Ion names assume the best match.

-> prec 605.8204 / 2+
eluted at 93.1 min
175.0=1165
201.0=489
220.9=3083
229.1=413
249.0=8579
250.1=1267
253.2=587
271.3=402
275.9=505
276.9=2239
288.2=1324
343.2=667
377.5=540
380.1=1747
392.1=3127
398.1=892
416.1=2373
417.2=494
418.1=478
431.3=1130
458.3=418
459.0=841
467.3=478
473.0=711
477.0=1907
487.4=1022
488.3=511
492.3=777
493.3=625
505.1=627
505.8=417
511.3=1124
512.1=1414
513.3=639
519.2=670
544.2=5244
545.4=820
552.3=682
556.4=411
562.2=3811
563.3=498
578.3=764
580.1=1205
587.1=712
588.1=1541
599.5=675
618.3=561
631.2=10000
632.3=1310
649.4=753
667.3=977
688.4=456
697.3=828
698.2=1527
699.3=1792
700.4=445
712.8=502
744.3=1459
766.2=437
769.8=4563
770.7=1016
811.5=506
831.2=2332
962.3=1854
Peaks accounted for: 175.0 y1; 288.2 y2; 416.1 y3; 487.4 y4; 544.2 y5; 631.2 y6; 744.3 y7; 831.2 y8; 962.3 y9; 249.0 b2; 380.1 b3; 580.1 b5; 667.3 b6; 398.1 y3-H2O; 562.2 b5-H2O; 220.9 a2; 417.2 y3 M+1; 545.4 y5 M+1; 563.3 b5-H2O M+1; 632.3 y6 M+1
Match: TFMSISGAQIR
Confidence: 0.99
Chemical formula: C52H87N15O16S | Theoretical neutral mass: 1209.6176 Da | Intensity explained: 55% | From protein: Trifunctional NAD biosynthesis/regulator protein NadR (nadR, P27278) | Position in protein: 202-212 | Protein's organism: Escherichia coli | Precursor neutral mass: 1209.626 Da | Residues the ladder does not order: T1-F2

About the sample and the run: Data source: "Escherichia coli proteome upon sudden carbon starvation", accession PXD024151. Biological source: Escherichia coli. The sample: material: cells. Peptides were generated by digestion with trypsin. Acquired on LTQ Orbitrap Elite with CID. Low-resolution MS/MS; allow 0.5 m/z on fragment masses.